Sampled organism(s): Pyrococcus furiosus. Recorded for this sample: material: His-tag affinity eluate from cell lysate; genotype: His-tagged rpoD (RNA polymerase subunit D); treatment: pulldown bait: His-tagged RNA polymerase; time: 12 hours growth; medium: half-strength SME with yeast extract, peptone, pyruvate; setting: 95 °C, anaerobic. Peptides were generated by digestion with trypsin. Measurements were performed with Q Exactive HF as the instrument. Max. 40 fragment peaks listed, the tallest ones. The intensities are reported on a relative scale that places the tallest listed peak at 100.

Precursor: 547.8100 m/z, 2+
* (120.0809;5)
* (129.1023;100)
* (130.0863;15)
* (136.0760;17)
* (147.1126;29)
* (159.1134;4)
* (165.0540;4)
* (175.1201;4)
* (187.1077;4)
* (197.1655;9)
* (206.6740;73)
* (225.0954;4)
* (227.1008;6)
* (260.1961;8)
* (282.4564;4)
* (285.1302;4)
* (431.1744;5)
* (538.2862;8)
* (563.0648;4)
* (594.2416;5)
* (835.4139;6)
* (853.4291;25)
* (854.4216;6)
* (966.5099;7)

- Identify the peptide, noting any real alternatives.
  KISVEDYLK
ID confidence: 99%

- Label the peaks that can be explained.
  129.1023,y1-H2O
147.1126,y1
853.4291,y7
136.0760,imm(Y)
130.0863,y1-NH3
538.2862,y4
260.1961,y2
966.5099,y8
835.4139,b7
431.1744,int. SVED